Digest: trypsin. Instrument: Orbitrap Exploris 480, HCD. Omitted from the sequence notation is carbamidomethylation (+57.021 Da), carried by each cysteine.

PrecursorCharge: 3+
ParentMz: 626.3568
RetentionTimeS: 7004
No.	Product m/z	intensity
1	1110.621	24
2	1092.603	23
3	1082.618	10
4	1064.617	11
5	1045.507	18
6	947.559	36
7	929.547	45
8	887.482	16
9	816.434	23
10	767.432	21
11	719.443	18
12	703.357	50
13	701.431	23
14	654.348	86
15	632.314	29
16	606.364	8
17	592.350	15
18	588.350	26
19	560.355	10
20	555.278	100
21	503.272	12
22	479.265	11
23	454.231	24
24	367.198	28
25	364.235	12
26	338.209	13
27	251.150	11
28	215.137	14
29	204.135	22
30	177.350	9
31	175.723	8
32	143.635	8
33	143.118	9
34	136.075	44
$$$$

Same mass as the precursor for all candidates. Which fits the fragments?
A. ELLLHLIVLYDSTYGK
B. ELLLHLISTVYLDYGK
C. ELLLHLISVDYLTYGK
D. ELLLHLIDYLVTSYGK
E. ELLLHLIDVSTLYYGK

D.

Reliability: fairly high, 90%
Peak assignments: {"immonium Y": 136.075, "y2": 204.135, "a2": 215.137, "int. LH": 251.150, "b3-H2O": 338.209, "int. LLH": 364.235, "y3": 367.198, "y4": 454.231, "int. HLID": 479.265, "y5": 555.278, "b5-H2O": 588.350, "b5": 606.364, "y6": 654.348, "b6-H2O": 701.431, "b6": 719.443, "y7": 767.432, "b8-H2O": 929.547, "b8": 947.559, "b9-H2O": 1092.603, "b9": 1110.621}